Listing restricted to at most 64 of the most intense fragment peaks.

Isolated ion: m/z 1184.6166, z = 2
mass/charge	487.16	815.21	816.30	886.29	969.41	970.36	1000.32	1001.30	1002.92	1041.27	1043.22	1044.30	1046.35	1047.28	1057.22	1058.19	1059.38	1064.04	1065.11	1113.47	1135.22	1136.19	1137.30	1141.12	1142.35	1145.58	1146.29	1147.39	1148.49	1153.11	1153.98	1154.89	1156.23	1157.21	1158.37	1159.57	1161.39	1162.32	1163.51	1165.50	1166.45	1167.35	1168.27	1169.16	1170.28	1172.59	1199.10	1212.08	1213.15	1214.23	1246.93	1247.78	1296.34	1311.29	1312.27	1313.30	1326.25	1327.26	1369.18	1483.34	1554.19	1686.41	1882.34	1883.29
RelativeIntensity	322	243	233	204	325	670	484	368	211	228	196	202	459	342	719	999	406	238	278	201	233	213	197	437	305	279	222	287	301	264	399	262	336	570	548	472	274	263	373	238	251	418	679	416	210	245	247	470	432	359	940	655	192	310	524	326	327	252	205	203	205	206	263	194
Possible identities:
1. LYQVEYAMEAIGNAGSAIGILGK (prob. 90%)
Mods: none
Calculated mass: 2367.2144 Da
Mass error: +1.8 ppm
Explained intensity: 7%
Bond coverage: 3 of 22
Order not shown by the fragments: L1-G12, G15-K23
Peaks accounted for:
  487.16 y5 or b4-NH3
  815.21 y9
  886.29 y10
  1000.32 y11
  1001.30 y11 13C

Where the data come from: The enzyme used for digestion was trypsin. Fragmentation: CID. Fragment masses are of low resolution, good to about 0.5 m/z.